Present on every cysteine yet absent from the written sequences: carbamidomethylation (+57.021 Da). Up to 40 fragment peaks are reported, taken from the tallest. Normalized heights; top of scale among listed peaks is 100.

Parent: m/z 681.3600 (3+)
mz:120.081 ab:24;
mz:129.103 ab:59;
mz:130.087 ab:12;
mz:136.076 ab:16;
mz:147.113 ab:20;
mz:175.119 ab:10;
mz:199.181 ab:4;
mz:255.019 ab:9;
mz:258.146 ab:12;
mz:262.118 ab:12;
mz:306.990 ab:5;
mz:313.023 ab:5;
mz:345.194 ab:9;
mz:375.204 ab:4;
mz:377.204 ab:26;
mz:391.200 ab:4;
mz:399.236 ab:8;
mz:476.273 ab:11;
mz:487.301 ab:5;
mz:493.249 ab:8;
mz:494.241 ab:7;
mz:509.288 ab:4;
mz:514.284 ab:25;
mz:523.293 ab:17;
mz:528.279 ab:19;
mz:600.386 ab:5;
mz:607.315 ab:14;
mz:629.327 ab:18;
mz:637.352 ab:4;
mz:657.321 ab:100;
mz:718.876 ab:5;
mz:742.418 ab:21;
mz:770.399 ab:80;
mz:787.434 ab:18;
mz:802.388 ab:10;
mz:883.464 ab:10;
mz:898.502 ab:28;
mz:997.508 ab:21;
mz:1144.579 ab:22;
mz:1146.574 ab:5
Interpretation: RLEEEIKFNLYMVTEK 99%
Calculated mass: 2041.0554 Da | Error: +1.3 ppm | Explained intensity: 81% | Bonds covered: 11 of 15 | From protein: Intraflagellar transport protein 81 homolog (IFT81, Q8WYA0) | Location: 265-280 | Taxon: Homo sapiens | Residues the ladder does not order: R1-E3, L10-Y11, T14-E15
Ion assignments: 120.081 is immonium F; 129.103 is y1-H2O; 130.087 is y1-NH3; 136.076 is immonium Y; 147.113 is y1; 258.146 is y2-H2O; 262.118 is FN internal; 375.204 is FNL internal; 377.204 is y3; 391.200 is NLY internal; 399.236 is b3; 476.273 is y4; 514.284 is b8-H2O++; 523.293 is b8++; 528.279 is b4; 607.315 is y5; 629.327 is a5; 657.321 is b5; 770.399 is b6; 883.464 is y7; 898.502 is b7; 997.508 is y8; 1144.579 is y9

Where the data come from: Sample source (organism): Homo sapiens. Digestion enzyme: trypsin. Peptides were fragmented with HCD.